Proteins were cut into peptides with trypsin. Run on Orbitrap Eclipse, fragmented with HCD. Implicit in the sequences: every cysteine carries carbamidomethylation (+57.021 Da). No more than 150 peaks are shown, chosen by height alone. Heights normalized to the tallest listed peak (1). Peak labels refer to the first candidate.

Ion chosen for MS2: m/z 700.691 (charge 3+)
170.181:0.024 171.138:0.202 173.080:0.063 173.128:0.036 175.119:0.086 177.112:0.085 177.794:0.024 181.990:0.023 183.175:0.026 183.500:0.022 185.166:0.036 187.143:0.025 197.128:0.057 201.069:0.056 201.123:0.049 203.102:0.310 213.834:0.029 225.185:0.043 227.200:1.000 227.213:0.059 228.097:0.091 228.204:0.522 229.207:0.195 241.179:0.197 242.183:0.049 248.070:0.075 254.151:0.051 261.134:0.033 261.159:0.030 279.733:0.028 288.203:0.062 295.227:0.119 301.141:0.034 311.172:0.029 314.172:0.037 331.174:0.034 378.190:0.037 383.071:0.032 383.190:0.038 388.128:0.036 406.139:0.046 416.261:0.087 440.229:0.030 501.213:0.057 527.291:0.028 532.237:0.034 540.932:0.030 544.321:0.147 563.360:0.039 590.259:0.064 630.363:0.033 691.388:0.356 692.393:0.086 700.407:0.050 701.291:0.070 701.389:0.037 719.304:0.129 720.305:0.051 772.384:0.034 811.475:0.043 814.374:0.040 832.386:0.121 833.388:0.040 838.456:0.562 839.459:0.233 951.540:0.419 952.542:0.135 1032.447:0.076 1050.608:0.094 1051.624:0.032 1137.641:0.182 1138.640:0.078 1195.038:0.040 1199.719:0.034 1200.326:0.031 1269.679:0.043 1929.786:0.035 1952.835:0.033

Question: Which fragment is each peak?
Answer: y1 +R = 175.119, y2 +L = 288.203, y3 +Q = 416.261, y4 +Q = 544.321, y5 +F = 691.388, y6 +F = 838.456, y7 +L = 951.540, y8 +V = 1050.608, y9 +S = 1137.641, b2 +SC = 248.070, b4 +AS = 406.139, b6 +IA = 590.259, b7 +E = 719.304, b8 +I = 832.386, y4-NH3 = 527.291, b4-H2O = 388.128, b5-H2O = 501.213, b8-H2O = 814.374, b10-H2O = 1032.447, SI-CO internal = 173.128, SI internal = 201.123, LF internal = 261.159, IAE internal = 314.172, y5 13C = 692.393, b7 13C = 720.305, b8 13C = 833.388, y6 13C = 839.459, y7 13C = 952.542, y9 13C = 1138.640

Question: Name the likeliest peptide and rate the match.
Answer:
1) SCASIAEIMSVLFFQQLR [99%]

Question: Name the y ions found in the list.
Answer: y1, y2, y3, y4, y5, y6, y7, y8 and y9.